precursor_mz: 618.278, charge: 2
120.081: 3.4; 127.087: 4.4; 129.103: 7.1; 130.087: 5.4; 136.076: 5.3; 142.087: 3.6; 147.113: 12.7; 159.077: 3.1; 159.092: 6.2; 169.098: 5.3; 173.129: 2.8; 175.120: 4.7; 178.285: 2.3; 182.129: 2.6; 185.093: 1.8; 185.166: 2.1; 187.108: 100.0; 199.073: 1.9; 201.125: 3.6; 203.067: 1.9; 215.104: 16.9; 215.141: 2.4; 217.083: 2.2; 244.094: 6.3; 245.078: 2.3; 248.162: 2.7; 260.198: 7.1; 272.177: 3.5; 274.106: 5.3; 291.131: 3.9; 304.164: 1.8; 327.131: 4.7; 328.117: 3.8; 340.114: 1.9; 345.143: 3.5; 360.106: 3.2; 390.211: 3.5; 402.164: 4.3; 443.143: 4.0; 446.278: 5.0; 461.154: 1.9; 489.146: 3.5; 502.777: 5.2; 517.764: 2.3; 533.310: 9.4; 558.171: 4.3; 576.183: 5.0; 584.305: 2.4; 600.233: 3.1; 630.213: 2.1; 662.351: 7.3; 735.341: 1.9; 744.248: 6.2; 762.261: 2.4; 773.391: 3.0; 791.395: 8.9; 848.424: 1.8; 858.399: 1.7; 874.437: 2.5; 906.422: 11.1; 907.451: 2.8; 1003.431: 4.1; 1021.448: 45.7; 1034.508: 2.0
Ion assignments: y1+ (147.113); y2+ (260.198); y3+ (446.278); y4+ (533.310); y5+ (662.351); y6+ (791.395); y7+ (906.422); y8+ (1021.448); b2+ (215.104); y1-H2O+ (129.103); y1-NH3+ (130.087); y6-H2O+ (773.391); y8-H2O+ (1003.431); a2+ (187.108); int. ES-H2O (199.073); int. ES (217.083); int. DE (245.078); int. DDE (360.106); int. DEES (461.154); int. DDEE (489.146); immonium W (159.092)
Putative peptide: DVDDEESWIK
ID confidence: secure
Mods: none | Elemental formula: C53H78N12O22 | Theoretical neutral mass: 1234.5354 Da | Matched intensity: 65% | Backbone bonds with an ion: 8 of 9 | Order not fixed by the main ion series: D1-V2

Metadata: For digestion, trypsin was used. Acquired on Orbitrap Fusion Lumos.